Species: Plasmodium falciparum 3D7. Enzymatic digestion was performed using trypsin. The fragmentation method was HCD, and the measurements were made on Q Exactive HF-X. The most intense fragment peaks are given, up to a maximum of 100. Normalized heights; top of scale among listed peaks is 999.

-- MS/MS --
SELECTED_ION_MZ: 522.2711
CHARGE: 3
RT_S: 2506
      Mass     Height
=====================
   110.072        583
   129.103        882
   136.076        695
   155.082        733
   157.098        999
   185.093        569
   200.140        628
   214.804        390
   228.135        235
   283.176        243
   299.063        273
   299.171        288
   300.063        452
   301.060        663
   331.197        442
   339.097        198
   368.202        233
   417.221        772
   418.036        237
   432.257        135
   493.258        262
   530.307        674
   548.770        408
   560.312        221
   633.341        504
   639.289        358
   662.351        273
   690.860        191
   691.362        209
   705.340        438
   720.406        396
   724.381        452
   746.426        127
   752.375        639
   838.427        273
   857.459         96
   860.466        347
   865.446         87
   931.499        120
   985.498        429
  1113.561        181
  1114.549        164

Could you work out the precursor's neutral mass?
Subtract 1.00728 from the m/z and multiply the result by 3: 1563.791 Da.

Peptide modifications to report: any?
No, none to report.

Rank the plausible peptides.
- SPGPIQFNGHLGNAR, probability 99%

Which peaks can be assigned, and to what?
ion	m/z
immonium H	110.072
a2	157.098
b2	185.093
y4	417.221
y9++	493.258
y5	530.307
y10-NH3++	548.770
y12++	662.351
y13++	690.860
y13++ M+1	691.362
y7	724.381
y8	838.427
y9	985.498
y10	1113.561

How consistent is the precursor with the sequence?
+0.5 ppm, based on a calculated m/z of 522.2708.

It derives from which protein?
Probable ATP-dependent 6-phosphofructokinase (PF3D7_0915400, Q8I2Z8), residues 617 to 631.